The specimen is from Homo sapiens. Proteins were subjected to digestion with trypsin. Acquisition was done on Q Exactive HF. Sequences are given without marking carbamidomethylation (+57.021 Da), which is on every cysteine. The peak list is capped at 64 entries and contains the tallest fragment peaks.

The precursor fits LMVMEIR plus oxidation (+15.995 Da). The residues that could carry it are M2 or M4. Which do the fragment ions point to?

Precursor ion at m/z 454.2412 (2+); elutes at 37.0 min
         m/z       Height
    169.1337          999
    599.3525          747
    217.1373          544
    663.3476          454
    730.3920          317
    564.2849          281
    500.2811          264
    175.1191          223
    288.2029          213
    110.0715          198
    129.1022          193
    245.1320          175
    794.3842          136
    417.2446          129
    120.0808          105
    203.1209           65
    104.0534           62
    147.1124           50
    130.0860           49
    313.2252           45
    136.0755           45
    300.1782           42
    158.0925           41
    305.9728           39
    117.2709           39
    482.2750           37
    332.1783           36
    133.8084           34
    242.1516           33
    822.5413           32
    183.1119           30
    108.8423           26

Looking at b2 at 245.1320, y4 at 564.2849 and y5 at 663.3476, the match is with M4, not with M2. The modification is placed on M4, which gives LMVM[Oxidation]EIR.

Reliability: very high, 99%
Fragment annotation:
- y1 +R, 175.1191
- y2 +I, 288.2029
- y3 +E, 417.2446
- y4 +M[Oxidation], 564.2849
- y5 +V, 663.3476
- y5++, 332.1783
- y6 +M, 794.3842
- b2 +LM, 245.1320
- y1-NH3, 158.0925
- y4-CH4SO, 500.2811
- y5-CH4SO, 599.3525
- y5-CH4SO++, 300.1782
- y6-CH4SO, 730.3920
- a2, 217.1373
- imm(M), 104.0534